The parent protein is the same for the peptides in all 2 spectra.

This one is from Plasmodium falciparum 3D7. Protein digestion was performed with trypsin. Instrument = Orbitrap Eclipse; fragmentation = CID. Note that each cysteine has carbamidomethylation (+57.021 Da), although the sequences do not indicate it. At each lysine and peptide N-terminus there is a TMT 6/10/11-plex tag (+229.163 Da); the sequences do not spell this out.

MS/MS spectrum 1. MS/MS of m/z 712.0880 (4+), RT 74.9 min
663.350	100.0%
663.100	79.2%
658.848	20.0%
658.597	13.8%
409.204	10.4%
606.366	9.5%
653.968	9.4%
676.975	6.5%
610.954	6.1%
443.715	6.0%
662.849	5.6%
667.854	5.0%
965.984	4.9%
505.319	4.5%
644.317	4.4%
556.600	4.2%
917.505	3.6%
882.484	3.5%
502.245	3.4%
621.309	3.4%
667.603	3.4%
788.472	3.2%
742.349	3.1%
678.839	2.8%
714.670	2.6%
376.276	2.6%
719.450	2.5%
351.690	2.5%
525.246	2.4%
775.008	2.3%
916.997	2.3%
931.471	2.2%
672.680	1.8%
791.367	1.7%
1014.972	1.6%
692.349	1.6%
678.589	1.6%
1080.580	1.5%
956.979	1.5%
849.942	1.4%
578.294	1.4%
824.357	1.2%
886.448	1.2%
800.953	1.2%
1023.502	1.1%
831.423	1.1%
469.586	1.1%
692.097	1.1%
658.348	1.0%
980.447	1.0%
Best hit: NSRDDS(+79.97)YKYYES(+79.97)ITEK
Estimated probability: 99%
Also possible: none found
Assigned peaks: 351.69 (b4²⁺); 376.28 (y1); 409.20 (b5²⁺); 443.72 (b6-H3PO4²⁺); 502.25 (b8³⁺); 505.32 (y2); 525.25 (b7-H3PO4²⁺); 556.60 (b9³⁺); 606.37 (y3); 610.95 (b10³⁺); 653.97 (b11³⁺); 719.45 (y4); 788.47 (y5-H3PO4); 800.95 (y9-H3PO4²⁺); 849.94 (y9²⁺); 882.48 (y10-H3PO4²⁺); 886.45 (y5); 917.51 (y6-H3PO4); 931.47 (y10²⁺); 965.98 (y11-H3PO4²⁺); 980.45 (b11²⁺); 1014.97 (y11²⁺); 1023.50 (y12-H3PO4²⁺); 1080.58 (y7-H3PO4)

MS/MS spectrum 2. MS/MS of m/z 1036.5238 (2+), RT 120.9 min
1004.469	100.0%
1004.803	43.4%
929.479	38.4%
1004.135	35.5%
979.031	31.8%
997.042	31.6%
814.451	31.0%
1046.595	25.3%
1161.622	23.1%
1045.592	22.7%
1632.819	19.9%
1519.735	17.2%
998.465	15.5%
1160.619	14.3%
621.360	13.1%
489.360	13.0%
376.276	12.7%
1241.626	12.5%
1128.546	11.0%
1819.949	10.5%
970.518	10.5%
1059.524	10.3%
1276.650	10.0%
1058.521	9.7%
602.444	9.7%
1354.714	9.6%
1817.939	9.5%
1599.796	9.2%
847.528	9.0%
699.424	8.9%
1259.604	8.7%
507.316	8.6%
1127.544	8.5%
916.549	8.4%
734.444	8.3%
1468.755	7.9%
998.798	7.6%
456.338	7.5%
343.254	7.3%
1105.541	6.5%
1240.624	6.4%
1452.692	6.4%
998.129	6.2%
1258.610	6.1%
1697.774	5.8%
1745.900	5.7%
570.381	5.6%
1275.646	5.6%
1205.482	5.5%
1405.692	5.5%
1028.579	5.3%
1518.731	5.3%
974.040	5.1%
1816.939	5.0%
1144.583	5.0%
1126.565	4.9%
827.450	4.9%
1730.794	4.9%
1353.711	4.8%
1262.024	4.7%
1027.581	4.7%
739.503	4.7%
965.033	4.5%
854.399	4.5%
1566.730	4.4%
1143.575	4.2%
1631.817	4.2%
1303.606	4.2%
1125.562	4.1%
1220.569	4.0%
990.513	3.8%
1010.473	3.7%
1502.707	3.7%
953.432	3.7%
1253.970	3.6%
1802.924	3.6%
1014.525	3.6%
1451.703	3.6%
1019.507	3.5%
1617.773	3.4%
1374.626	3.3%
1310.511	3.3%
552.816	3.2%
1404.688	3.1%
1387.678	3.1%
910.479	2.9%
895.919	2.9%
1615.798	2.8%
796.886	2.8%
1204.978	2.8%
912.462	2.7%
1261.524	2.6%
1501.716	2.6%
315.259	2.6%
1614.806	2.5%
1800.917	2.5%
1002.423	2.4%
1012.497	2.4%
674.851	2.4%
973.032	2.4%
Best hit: IINEDDES(+79.97)LLNMK
Estimated probability: 99%
Also possible: none found
Assigned peaks: 315.26 (a1); 343.25 (b1); 376.28 (y1); 456.34 (b2); 507.32 (y2); 570.38 (b3); 621.36 (y3); 699.42 (b4); 734.44 (y4); 814.45 (b5); 847.53 (y5); 916.55 (y6-H3PO4); 929.48 (b6); 1014.53 (y6); 1045.59 (y7-H3PO4); 1046.60 (y7-H3PO4 M+1); 1058.52 (b7); 1059.52 (b7 M+1); 1125.56 (y7-H2O); 1126.57 (y7-H2O M+1); 1127.54 (b8-H3PO4); 1128.55 (b8-H3PO4 M+1); 1143.58 (y7); 1144.58 (y7 M+1); 1160.62 (y8-H3PO4); 1240.62 (b9-H3PO4); 1275.65 (y9-H3PO4); 1353.71 (b10-H3PO4); 1404.69 (y10-H3PO4); 1518.73 (y11-H3PO4); 1631.82 (y12-H3PO4)

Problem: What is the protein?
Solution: Nucleoside transporter 2 (PF3D7_0824400, Q8IB78).

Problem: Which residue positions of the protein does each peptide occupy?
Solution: IINEDDESLLNMK (20-32), NSRDDSYKYYESITEK (275-290).

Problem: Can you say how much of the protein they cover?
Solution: Residues covered: 29; residues in the protein: 585; coverage: 5%.